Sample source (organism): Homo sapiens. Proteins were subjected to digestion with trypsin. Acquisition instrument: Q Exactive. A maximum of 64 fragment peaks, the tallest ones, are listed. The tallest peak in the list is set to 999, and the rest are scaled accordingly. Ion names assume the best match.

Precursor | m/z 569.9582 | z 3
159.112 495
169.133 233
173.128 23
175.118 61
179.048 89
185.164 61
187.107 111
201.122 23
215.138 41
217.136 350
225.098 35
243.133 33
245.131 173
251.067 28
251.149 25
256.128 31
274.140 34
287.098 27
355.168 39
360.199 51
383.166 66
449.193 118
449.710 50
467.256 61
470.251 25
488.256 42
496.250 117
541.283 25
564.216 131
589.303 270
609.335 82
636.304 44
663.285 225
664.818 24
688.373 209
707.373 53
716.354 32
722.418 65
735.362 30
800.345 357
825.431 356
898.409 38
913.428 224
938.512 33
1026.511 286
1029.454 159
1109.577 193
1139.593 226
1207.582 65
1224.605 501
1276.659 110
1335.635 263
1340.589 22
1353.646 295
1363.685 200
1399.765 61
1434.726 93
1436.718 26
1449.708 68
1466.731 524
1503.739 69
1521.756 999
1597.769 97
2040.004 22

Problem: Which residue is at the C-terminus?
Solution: That is arginine (R).

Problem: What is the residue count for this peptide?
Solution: It has 15 residues.

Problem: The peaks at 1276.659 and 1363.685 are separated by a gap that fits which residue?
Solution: The gap amounts to 87.026; the matching residue is serine (S) at residue mass 87.032.

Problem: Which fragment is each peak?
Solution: 159.112 a2, 175.118 y1, 187.107 b2, 225.098 y3^2, 251.149 int. HL, 256.128 b3-H2O, 274.140 b3, 383.166 int. SASH, 449.193 y3, 564.216 y4, 663.285 y5, 800.345 y6, 913.428 y7, 1026.511 y8, 1139.593 y9, 1276.659 y10, 1363.685 y11, 1434.726 y12, 1503.739 y13-H2O, 1521.756 y13

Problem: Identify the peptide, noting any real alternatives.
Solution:
1) SVSASHLLLHVDC(+57.02)NR - 0.99